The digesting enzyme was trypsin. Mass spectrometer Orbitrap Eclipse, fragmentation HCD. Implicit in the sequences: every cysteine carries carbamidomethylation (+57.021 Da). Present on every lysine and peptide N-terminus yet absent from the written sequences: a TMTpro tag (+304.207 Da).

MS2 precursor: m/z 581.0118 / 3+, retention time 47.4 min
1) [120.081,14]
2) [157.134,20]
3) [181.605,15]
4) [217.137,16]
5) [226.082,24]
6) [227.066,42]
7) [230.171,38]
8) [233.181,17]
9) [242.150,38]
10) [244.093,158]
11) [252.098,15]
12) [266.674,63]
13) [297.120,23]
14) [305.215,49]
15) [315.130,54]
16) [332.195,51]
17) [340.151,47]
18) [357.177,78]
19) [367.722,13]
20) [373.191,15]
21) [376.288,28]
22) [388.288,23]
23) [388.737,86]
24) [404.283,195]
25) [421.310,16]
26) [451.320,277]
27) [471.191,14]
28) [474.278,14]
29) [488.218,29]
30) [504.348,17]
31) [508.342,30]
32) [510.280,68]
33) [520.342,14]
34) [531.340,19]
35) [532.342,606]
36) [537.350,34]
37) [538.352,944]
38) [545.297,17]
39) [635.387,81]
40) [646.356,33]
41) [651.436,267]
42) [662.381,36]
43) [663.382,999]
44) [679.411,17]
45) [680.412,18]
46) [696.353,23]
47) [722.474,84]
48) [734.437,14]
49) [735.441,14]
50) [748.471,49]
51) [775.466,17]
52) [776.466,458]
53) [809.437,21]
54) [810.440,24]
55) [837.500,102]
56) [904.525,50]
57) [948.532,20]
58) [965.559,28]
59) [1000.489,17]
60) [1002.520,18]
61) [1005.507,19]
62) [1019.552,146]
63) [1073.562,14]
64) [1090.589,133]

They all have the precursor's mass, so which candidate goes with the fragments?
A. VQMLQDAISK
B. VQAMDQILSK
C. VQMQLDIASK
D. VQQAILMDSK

Option A. Match counts for b and y ions: 13 for A, 6 for B, 9 for C and 4 for D.

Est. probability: 0.99
Annotated peaks:
internal LQ	242.150
internal QD	244.093
intact tag	305.215
internal QDA	315.130
internal LQD	357.177
internal QML	373.191
a1	376.288
b1	404.283
y1	451.320
y6-H2O²⁺	474.278
internal MLQD	488.218
a2	504.348
y2-H2O	520.342
b2	532.342
y2	538.352
a3	635.387
b3-NH3	646.356
y3	651.436
b3	663.382
y4	722.474
a4	748.471
b4	776.466
y5	837.500
b5	904.525
y6-NH3	948.532
y6	965.559
b6-NH3	1002.520
b6	1019.552
b7-NH3	1073.562
b7	1090.589